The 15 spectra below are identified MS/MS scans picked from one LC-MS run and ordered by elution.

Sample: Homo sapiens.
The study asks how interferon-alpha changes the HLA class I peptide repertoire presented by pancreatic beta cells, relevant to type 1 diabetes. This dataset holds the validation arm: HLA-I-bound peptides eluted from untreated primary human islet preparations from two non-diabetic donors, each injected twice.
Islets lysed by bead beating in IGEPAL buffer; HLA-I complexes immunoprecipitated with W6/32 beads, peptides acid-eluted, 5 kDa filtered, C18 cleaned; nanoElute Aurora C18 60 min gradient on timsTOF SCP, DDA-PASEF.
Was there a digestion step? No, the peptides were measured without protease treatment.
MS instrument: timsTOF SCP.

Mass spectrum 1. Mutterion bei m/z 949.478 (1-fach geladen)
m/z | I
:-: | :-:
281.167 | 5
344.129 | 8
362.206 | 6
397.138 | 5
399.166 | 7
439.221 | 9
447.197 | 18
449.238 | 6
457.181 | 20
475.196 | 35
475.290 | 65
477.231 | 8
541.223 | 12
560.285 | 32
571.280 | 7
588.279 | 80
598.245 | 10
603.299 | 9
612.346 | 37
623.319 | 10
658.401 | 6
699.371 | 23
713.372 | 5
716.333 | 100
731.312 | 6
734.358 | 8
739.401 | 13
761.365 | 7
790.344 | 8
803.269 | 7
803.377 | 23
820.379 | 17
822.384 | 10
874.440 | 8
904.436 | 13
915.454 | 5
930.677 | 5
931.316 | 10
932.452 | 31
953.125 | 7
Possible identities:
1. SYSHIQSK, 99%
Peak identities:
m/z 716.333: b_6
m/z 588.279: b_5
m/z 475.290: y_4
m/z 612.346: y_5
m/z 475.196: b_4
m/z 560.285: a_5
m/z 932.452: parent-17
m/z 699.371: y_6
m/z 803.377: b_7
m/z 457.181: b_4-18
m/z 447.197: a_4
m/z 362.206: y_3

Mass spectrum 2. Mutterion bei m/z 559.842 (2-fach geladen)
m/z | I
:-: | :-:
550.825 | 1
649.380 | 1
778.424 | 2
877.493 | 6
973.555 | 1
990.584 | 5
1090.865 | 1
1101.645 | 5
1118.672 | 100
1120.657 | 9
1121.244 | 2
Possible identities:
1. KLVEQAFRK, 90%
Peak identities:
m/z 1118.672: parent
m/z 877.493: y_7
m/z 990.584: y_8
m/z 778.424: y_6
m/z 973.555: y_8-17
m/z 649.380: y_5
m/z 550.825: parent-18^2

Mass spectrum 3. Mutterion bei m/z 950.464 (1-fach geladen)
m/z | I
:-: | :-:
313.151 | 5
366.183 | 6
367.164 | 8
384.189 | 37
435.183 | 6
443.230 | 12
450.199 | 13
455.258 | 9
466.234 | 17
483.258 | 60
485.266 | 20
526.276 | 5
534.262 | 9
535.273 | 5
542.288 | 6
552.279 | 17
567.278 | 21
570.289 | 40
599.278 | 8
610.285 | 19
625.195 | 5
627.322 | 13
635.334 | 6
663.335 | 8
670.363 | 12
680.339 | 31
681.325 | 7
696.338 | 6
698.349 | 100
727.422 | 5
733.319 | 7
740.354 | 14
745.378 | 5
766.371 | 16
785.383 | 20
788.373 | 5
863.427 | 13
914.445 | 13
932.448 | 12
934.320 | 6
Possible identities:
1. SPAQVSGASF, 99%
Peak identities:
m/z 698.349: b_8
m/z 483.258: b_5
m/z 570.289: b_6
m/z 384.189: b_4
m/z 680.339: b_8-18
m/z 567.278: y_6
m/z 785.383: b_9
m/z 610.285: b_7-17
m/z 552.279: b_6-18
m/z 466.234: b_5-17
m/z 766.371: y_8
m/z 450.199: y_5-18
m/z 863.427: y_9
m/z 932.448: parent-18
m/z 670.363: a_8
m/z 455.258: a_5
m/z 681.325: b_8-17
m/z 542.288: a_6

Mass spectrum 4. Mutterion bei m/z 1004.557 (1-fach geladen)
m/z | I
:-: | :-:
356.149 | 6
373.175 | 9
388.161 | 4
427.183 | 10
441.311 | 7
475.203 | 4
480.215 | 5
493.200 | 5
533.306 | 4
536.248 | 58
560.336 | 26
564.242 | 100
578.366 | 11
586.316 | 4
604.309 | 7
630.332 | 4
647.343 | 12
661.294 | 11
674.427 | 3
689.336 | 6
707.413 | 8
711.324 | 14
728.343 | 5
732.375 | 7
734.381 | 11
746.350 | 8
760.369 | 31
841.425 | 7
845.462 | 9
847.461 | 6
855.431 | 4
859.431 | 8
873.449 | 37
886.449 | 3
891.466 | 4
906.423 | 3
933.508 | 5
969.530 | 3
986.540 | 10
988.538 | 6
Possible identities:
1. APEEHPVLL, 99%
Peak identities:
m/z 564.242: b_5
m/z 536.248: a_5
m/z 873.449: b_8
m/z 760.369: b_7
m/z 661.294: b_6
m/z 578.366: y_5
m/z 986.540: parent-18
m/z 427.183: b_4
m/z 845.462: a_8
m/z 707.413: y_6
m/z 441.311: y_4
m/z 732.375: a_7
m/z 689.336: PEEHPV internal
m/z 356.149: PEE internal
m/z 493.200: PEEH internal
m/z 933.508: y_8
m/z 855.431: b_8-18

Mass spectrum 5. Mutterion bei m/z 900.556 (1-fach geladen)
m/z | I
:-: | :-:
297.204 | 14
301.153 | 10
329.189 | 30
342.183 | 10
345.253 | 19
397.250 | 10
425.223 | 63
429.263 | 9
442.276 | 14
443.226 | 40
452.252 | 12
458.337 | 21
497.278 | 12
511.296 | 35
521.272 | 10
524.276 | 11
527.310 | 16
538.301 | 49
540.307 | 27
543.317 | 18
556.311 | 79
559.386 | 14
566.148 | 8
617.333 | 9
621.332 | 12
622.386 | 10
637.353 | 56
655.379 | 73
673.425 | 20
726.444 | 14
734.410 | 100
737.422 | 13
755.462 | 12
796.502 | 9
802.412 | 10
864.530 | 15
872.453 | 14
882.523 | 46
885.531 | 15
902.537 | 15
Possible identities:
1. NLNTLVVK, 99%
Peak identities:
m/z 556.311: b_5
m/z 655.379: b_6
m/z 425.223: b_4-18
m/z 538.301: b_5-18
m/z 443.226: b_4
m/z 329.189: LNT internal
m/z 458.337: y_4
m/z 673.425: y_6
m/z 345.253: y_3
m/z 559.386: y_5
m/z 737.422: b_7-17
m/z 342.183: b_3

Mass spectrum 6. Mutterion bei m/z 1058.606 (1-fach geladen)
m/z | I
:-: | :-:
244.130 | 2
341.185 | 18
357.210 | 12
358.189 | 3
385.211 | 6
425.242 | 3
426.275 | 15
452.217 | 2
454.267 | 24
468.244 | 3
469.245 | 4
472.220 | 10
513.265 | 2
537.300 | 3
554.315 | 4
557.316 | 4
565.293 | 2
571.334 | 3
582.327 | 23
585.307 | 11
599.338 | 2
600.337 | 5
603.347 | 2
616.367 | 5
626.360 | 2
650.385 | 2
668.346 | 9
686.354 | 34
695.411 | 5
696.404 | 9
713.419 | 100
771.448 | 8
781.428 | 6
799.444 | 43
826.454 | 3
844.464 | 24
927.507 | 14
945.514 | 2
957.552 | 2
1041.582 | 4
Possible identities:
1. TIMPKDIQL, 99%
Peak identities:
m/z 713.419: y_6
m/z 799.444: b_7
m/z 686.354: b_6
m/z 454.267: PKDI internal
m/z 844.464: y_7
m/z 582.327: PKDIQ internal
m/z 341.185: PKD internal
m/z 927.507: b_8
m/z 357.210: KDI internal
m/z 472.220: MPKD internal
m/z 696.404: y_6-17
m/z 668.346: b_6-18
m/z 771.448: a_7
m/z 781.428: b_7-18
m/z 616.367: y_5
m/z 695.411: y_6-18
m/z 1041.582: parent-17
m/z 554.315: b_5-17
m/z 571.334: b_5
m/z 826.454: y_7-18
m/z 957.552: y_8
m/z 599.338: y_5-17
m/z 244.130: KD internal

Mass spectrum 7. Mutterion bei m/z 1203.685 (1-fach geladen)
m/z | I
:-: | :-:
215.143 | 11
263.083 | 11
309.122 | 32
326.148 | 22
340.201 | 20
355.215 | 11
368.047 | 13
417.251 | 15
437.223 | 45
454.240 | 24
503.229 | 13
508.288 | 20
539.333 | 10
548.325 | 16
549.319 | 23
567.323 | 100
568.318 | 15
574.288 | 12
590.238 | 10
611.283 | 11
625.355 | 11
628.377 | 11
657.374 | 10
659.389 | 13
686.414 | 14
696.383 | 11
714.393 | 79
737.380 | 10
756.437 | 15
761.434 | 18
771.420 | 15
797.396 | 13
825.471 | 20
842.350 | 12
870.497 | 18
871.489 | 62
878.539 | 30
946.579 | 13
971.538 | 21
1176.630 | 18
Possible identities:
1. NPNKIFGVTTL, 99%
Peak identities:
m/z 567.323: b_5
m/z 714.393: b_6
m/z 878.539: y_8
m/z 454.240: b_4
m/z 549.319: b_5-18
m/z 326.148: b_3
m/z 971.538: b_9
m/z 340.201: PNK internal
m/z 870.497: b_8
m/z 568.318: b_5 M+1
m/z 771.420: b_7
m/z 417.251: IFGV internal
m/z 215.143: y_2-18
m/z 696.383: b_6-18
m/z 657.374: PNKIFG internal
m/z 539.333: a_5

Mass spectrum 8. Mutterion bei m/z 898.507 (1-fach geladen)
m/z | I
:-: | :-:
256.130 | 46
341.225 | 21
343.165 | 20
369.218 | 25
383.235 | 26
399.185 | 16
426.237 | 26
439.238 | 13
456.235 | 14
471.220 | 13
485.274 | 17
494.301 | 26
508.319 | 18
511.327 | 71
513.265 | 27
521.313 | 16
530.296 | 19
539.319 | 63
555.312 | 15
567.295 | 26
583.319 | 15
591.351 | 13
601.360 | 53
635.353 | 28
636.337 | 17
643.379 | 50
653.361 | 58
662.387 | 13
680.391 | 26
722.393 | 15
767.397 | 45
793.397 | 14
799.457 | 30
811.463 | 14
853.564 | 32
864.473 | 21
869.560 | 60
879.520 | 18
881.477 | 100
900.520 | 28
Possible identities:
1. SPAIGLNNL, 99%
Peak identities:
m/z 881.477: parent-17
m/z 511.327: a_6
m/z 539.319: b_6
m/z 653.361: b_7
m/z 643.379: y_6
m/z 256.130: b_3
m/z 767.397: b_8
m/z 635.353: b_7-18
m/z 513.265: y_5-17
m/z 426.237: b_5
m/z 369.218: b_4
m/z 341.225: a_4
m/z 530.296: y_5
m/z 636.337: b_7-17
m/z 521.313: b_6-18
m/z 811.463: y_8

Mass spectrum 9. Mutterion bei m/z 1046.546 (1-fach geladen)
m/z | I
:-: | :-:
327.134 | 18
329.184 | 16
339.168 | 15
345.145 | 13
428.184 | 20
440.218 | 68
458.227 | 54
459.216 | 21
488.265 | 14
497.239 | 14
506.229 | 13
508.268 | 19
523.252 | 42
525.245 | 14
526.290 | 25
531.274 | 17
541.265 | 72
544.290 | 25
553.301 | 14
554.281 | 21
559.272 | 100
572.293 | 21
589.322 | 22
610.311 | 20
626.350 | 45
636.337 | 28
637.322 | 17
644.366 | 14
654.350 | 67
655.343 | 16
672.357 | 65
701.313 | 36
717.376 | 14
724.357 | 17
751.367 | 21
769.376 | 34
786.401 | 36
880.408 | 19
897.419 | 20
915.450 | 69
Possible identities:
1. TLDQTLNEL, 99%
Peak identities:
m/z 559.272: b_5
m/z 541.265: b_5-18
m/z 915.450: b_8
m/z 440.218: b_4-18
m/z 654.350: b_6-18
m/z 672.357: b_6
m/z 458.227: b_4
m/z 786.401: b_7
m/z 769.376: b_7-17
m/z 589.322: y_5
m/z 572.293: y_5-17
m/z 897.419: b_8-18
m/z 327.134: DQT-18 internal
m/z 531.274: a_5
m/z 329.184: TLN internal
m/z 655.343: b_6-17
m/z 488.265: y_4
m/z 644.366: a_6
m/z 717.376: y_6
m/z 345.145: DQT internal

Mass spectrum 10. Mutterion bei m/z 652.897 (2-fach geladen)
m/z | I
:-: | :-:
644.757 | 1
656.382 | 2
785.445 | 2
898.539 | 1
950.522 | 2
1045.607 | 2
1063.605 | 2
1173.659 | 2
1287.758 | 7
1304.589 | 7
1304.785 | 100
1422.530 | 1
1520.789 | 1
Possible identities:
1. KIISVDEIFKI, 90%
Peak identities:
m/z 1304.785: parent
m/z 1045.607: b_9
m/z 1173.659: b_10
m/z 1063.605: y_9
m/z 656.382: b_6
m/z 950.522: y_8
m/z 785.445: b_7
m/z 898.539: b_8

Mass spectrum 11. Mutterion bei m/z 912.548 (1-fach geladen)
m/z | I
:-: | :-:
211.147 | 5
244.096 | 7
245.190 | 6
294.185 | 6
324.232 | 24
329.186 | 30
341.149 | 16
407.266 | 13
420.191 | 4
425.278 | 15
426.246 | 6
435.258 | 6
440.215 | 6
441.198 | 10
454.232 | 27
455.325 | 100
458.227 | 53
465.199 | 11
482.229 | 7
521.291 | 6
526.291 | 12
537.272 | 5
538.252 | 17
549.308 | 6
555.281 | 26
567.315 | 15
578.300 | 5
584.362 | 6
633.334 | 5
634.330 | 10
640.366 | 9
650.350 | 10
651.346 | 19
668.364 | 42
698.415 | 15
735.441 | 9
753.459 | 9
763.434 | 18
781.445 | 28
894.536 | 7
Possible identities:
1. TINEPILL, 99%
Peak identities:
m/z 455.325: y_4
m/z 458.227: b_4
m/z 668.364: b_6
m/z 329.186: b_3
m/z 781.445: b_7
m/z 454.232: INEP internal
m/z 555.281: b_5
m/z 324.232: PIL internal
m/z 651.346: b_6-17
m/z 763.434: b_7-18
m/z 538.252: b_5-17
m/z 341.149: NEP internal
m/z 698.415: y_6
m/z 441.198: b_4-17
m/z 650.350: b_6-18
m/z 640.366: a_6
m/z 753.459: a_7
m/z 894.536: parent-18
m/z 244.096: NE internal
m/z 440.215: b_4-18
m/z 584.362: y_5
m/z 245.190: y_2
m/z 537.272: b_5-18
m/z 211.147: PI internal

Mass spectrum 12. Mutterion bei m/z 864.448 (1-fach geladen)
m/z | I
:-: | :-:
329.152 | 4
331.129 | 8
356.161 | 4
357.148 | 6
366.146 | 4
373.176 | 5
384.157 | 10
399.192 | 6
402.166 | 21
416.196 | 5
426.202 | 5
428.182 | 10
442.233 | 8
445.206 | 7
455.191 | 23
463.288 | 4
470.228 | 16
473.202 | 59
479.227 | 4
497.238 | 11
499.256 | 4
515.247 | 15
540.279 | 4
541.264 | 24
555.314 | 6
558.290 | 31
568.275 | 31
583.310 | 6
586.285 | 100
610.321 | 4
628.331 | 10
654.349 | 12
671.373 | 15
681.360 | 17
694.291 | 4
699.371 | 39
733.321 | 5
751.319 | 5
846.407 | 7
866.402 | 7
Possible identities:
1. GSDAAALLF, 99%
Peak identities:
m/z 586.285: b_7
m/z 473.202: b_6
m/z 699.371: b_8
m/z 568.275: b_7-18
m/z 558.290: a_7
m/z 455.191: b_6-18
m/z 402.166: b_5
m/z 681.360: b_8-18
m/z 671.373: a_8
m/z 384.157: b_5-18
m/z 331.129: b_4
m/z 445.206: a_6
m/z 329.152: DAAA internal
m/z 463.288: y_4

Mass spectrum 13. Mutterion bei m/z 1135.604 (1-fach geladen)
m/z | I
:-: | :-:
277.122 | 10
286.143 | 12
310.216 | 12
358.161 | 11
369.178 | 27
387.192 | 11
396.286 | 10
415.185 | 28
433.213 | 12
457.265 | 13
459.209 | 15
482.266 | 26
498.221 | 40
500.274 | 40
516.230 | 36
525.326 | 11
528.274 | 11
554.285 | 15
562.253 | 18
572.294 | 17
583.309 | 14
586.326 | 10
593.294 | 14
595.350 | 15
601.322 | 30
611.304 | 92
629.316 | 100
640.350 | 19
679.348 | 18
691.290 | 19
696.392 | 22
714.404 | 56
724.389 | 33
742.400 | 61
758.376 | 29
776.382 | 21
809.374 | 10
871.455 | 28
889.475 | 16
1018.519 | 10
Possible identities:
1. LTIEDGIFEV, 99%
Peak identities:
m/z 629.316: b_6
m/z 611.304: b_6-18
m/z 742.400: b_7
m/z 714.404: a_7
m/z 724.389: b_7-18
m/z 601.322: a_6
m/z 871.455: b_8-18
m/z 415.185: IEDG internal
m/z 679.348: y_6
m/z 572.294: b_5
m/z 889.475: b_8
m/z 459.209: TIED internal
m/z 554.285: b_5-18
m/z 457.265: b_4
m/z 433.213: DGIF internal
m/z 286.143: DGI internal
m/z 358.161: IED internal
m/z 277.122: FE internal
m/z 1018.519: b_9

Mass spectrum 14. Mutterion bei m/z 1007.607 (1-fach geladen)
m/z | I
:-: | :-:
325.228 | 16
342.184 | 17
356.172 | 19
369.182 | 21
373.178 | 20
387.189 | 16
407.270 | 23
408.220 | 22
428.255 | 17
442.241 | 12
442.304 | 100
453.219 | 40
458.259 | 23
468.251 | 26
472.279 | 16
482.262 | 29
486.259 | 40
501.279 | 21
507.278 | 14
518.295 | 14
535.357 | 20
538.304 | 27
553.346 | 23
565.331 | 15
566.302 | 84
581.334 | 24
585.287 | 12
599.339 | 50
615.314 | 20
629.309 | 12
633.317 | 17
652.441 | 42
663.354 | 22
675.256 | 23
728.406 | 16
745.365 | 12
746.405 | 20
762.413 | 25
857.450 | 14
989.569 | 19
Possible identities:
1. (-17.03)-QLMPLPVKV, 99%
Peak identities:
m/z 442.304: y_4
m/z 566.302: b_5
m/z 652.441: y_6
m/z 453.219: b_4
m/z 538.304: a_5
m/z 407.270: PLPV internal
m/z 663.354: b_6
m/z 535.357: PLPVK internal
m/z 342.184: LMP internal
m/z 325.228: PVK internal

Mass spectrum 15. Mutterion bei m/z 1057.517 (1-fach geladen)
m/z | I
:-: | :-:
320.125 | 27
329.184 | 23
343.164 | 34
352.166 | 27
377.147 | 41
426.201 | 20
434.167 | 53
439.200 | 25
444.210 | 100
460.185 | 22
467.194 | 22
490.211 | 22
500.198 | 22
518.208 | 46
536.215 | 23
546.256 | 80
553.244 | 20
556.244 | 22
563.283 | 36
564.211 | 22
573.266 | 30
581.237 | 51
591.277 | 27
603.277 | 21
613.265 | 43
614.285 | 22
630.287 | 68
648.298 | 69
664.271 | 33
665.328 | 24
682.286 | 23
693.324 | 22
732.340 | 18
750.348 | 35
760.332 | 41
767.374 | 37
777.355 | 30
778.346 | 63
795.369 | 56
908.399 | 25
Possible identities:
1. TLNDFGFMI, 99%
Peak identities:
m/z 444.210: b_4
m/z 648.298: b_6
m/z 630.287: b_6-18
m/z 778.346: b_7-17
m/z 795.369: b_7
m/z 434.167: NDFG internal
m/z 377.147: NDF internal
m/z 767.374: a_7
m/z 563.283: a_5
m/z 343.164: LND internal
m/z 777.355: b_7-18
m/z 573.266: b_5-18
m/z 352.166: FGF internal
m/z 591.277: b_5
m/z 320.125: DFG internal
m/z 908.399: b_8-18
m/z 329.184: b_3
m/z 467.194: DFGF internal
m/z 426.201: b_4-18